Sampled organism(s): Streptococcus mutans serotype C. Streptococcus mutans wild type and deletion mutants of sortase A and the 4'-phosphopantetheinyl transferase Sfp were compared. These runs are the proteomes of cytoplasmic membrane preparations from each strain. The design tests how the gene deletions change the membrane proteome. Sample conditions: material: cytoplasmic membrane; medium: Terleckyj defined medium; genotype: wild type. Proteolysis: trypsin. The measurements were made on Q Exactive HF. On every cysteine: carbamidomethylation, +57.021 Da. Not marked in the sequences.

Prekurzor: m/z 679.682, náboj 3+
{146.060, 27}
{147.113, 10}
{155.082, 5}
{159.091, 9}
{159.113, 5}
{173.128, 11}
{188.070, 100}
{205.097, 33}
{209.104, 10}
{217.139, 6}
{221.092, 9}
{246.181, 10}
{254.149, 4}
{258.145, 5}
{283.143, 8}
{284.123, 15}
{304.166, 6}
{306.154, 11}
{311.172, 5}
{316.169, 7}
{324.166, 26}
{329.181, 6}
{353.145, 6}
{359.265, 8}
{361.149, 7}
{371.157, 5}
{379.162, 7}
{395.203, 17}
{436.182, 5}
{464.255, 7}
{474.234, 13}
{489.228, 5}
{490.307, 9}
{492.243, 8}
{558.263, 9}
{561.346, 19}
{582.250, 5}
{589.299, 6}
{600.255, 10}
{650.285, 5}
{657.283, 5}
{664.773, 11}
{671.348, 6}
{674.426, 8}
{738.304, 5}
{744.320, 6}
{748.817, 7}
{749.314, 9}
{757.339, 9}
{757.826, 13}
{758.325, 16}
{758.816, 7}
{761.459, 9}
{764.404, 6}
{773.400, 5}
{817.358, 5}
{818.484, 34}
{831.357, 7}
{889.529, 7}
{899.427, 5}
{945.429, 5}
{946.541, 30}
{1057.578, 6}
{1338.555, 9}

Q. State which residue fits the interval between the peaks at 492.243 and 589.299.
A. The distance between the peaks is 97.056, which fits the residue mass of proline (P), 97.053.

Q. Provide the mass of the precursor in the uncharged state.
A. Applying (m/z − 1.00728) × 3 yields 2036.024 Da.

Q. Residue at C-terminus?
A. Lysine (K).

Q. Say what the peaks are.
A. 147.113: y1 +K | 246.181: y2 +V | 359.265: y3 +L | 490.307: y4 +M | 561.346: y5 +A | 674.426: y6 +I | 761.459: y7 +S | 818.484: y8 +G | 889.529: y9 +A | 946.541: y10 +G | 773.400: y16++ | 221.092: b2 +YG | 492.243: b5 +IGT | 589.299: b6 +P | 1057.578: y11-NH3 | 764.404: y16-H2O++ | 316.169: b3-H2O | 474.234: b5-H2O | 945.429: b10-H2O | 258.145: internal-GSI | 284.123: internal-PGE | 329.181: internal-GIGT | 371.157: internal-PGES

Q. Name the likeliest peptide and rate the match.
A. YGIGTPGESTQGAGSIAMLVK
Assignment confidence: firm, 99%
Other contenders: none close

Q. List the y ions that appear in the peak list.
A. y1, y2, y3, y4, y5, y6, y7, y8, y9, y10 and y16.

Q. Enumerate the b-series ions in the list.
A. b2, b5 and b6.

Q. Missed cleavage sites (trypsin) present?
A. No missed sites.

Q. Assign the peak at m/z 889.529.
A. The peak at m/z 889.529 is assigned to y9, which represents the last 9 residues (AGSIAMLVK), charge 1+.